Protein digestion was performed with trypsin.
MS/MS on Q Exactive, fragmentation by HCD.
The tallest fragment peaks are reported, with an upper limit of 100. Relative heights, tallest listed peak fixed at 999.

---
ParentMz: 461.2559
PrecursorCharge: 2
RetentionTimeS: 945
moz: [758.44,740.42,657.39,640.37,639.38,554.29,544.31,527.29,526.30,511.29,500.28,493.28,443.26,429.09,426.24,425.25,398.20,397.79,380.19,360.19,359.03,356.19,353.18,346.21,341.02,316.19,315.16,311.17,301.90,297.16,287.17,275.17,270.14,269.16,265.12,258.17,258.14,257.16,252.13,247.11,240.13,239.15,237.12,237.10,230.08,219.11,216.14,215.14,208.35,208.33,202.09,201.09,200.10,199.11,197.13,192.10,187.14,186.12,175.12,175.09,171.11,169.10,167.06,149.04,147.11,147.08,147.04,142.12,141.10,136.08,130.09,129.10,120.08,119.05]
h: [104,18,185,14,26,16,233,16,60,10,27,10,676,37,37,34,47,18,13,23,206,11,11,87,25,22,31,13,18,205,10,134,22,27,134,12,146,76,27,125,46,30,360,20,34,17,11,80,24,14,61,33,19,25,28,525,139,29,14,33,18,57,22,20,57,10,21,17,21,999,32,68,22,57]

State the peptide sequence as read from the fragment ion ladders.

Precursor m/z 461.2559, charge 2+, neutral mass 920.497 Da.

Beginning at water plus a proton (19.018), read the y ions from the C-terminus:
y1 147.11: +128.09 = K
y2 275.17: +128.06 = Q
y3 346.21: +71.04 = A
y4 443.26: +97.05 = P
y5 544.31: +101.05 = T
y6 657.39: +113.08 = L/I
y7 758.44: +101.05 = T
Difference between MH+ and the last y ion: 163.06 = Y

The peptide YTITPAQK is the match, with a theoretical mass of 920.497 Da. The masses do not tell L from I, so that choice is not read from the ladders.

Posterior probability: 99%
Assigned peaks: 136.08 is immonium Y, 443.26 is y4, 237.12 is a2, 544.31 is y5, 297.16 is int. PAQ, 657.39 is y6, 258.14 is y2-17, 187.14 is int. TI-28, 275.17 is y2, 265.12 is b2, 247.11 is b2-18, 758.44 is y7, 346.21 is y3, 215.14 is int. TI, 257.16 is y2-18, 129.10 is y1-18, 526.30 is y5-18, 169.10 is int. PA, 147.11 is y1, 398.20 is int. TPAQ, 426.24 is y4-17, 425.25 is y4-18, 130.09 is y1-17, 197.13 is int. TI-18, 252.13 is int. TPA-18, 639.38 is y6-18, 199.11 is int. TP, 360.19 is b3-18, 270.14 is int. TPA, 316.19 is int. TIT, 141.10 is int. PA-28, 200.10 is int. AQ, 740.42 is y7-18, 171.11 is int. TP-28